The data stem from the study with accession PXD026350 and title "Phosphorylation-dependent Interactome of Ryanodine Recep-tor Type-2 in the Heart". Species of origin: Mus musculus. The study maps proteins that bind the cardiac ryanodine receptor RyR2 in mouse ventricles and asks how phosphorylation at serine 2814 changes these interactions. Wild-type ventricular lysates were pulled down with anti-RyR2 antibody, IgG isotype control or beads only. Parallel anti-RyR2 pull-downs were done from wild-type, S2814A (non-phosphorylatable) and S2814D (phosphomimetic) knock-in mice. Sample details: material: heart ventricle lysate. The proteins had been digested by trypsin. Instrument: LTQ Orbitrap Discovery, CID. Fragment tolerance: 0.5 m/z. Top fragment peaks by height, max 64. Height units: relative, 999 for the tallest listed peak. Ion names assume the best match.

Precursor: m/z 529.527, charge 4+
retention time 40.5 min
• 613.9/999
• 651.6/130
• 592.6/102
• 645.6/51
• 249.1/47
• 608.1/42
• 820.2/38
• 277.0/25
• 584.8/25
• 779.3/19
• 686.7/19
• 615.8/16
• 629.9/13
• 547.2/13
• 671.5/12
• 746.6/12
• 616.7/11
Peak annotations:
820.2 y13++
584.8 y14+++ +L
651.6 y16+++ +LS
277.0 b2 +YL
249.1 a2
613.9 y15+++ or b15+++
Sequence: YLSLM(ox)EDKNLLLM(ox)DKEK [0.90]
Mods: oxidation on M5 and oxidation on M13
Elemental formula: C92H155N21O31S2
Explained intensity: 80%
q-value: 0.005
Source protein: Ryanodine receptor 2 (Ryr2, E9Q401)
Precursor neutral mass: 2114.079 Da
Residues the ladder does not order: M5-K17